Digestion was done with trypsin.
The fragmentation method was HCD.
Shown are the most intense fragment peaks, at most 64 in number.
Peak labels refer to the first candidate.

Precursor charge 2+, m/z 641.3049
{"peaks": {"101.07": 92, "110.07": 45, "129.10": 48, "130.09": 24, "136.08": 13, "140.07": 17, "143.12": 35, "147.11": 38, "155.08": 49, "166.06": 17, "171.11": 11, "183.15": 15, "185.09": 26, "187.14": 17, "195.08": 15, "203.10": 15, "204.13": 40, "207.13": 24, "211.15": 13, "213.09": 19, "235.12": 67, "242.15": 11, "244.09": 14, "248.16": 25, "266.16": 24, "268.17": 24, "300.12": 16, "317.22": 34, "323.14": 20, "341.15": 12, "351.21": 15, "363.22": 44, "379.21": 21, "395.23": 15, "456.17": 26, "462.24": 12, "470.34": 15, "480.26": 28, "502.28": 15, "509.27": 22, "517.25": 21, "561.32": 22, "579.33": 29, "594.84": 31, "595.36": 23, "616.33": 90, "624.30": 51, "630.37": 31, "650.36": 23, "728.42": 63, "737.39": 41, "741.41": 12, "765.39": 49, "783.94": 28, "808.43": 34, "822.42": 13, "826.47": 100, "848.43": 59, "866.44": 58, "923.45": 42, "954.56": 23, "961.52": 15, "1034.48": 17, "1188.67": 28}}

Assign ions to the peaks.
| m/z | ion |
|---|---|
| 147.11 | y1 |
| 248.16 | y2 |
| 395.23 | y3 |
| 509.27 | y4 |
| 624.30 | y5 |
| 737.39 | y6 |
| 808.43 | y7 |
| 923.45 | y8 |
| 129.10 | y1-H2O |
| 130.09 | y1-NH3 |
| 1034.48 | y9-NH3 |
| 517.25 | y9-H2O++ |
| 213.09 | b2-H2O |
| 341.15 | b3-H2O |
| 456.17 | b4-H2O |
| 203.10 | a2 |
| 101.07 | Q immonium |

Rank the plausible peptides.
ETQDALDNFTK (prob. 0.99)
Probably mixed in: AVAHTVADTLQPGLPHKPLPSDLGK, 4+, precursor 641.36. Ions: b2 171.11, y2 204.13, b3 242.15, y3 317.22, b4 379.21, b5 480.26, b6 579.33, y6 616.33, b7 650.36, b8 765.39, y8 826.47, b9 866.44, y9 954.56, y11 1188.67